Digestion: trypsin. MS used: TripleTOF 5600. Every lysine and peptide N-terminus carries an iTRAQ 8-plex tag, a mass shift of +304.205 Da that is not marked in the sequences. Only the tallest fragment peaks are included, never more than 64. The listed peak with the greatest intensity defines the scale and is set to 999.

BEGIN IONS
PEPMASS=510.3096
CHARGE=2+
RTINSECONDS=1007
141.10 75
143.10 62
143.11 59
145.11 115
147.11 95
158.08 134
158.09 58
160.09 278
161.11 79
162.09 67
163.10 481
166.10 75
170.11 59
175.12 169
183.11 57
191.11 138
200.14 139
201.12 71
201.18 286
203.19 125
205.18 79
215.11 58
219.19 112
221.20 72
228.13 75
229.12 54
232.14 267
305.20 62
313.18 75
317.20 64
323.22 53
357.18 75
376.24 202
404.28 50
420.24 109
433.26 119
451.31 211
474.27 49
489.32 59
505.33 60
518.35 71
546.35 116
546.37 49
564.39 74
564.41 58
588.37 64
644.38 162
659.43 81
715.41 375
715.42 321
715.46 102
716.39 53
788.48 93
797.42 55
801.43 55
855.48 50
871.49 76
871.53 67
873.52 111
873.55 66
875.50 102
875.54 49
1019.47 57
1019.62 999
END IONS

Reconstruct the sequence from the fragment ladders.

Precursor record: m/z 510.3096 | charge 2+ | neutral mass 1018.605 Da.

y ladder (C-terminus first), start = water + proton (19.018):
y1 175.12: +156.10 = R
y2 232.14: +57.02 = G
y4 474.27: +242.13 = a gap consistent with E + L/I
y6 644.38: +170.11 = a gap consistent with A + V, or G + L/I
From the last y ion up to MH+: 375.23 = A with the terminal +304.21

In the b series, reading runs from the N-terminus and begins at a proton (1.007):
b1 376.24: +375.23 = A with the terminal +304.21
b2 433.26: +57.02 = G
b3 546.35: +113.09 = L/I
b4 659.43: +113.08 = L/I
b5 788.48: +129.05 = E
From: last b ion; to: whole peptide (MH+ - H2O); difference: 213.12 = a gap consistent with G + R, or N + V

Match = AGLIEGR, mass (calc.) = 1018.608 Da. Telling L from I takes more than these masses.

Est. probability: 0.99
Fragment matches: y_1-NH3 (158.09), y_1 (175.12), y_2-NH3 (215.11), y_4-NH3++ (229.12), y_2 (232.14), b_1 (376.24), b_2 (433.26), y_4 (474.27), a_3 (518.35), b_3 (546.35), y_6 (644.38), b_4 (659.43), b_5 (788.48)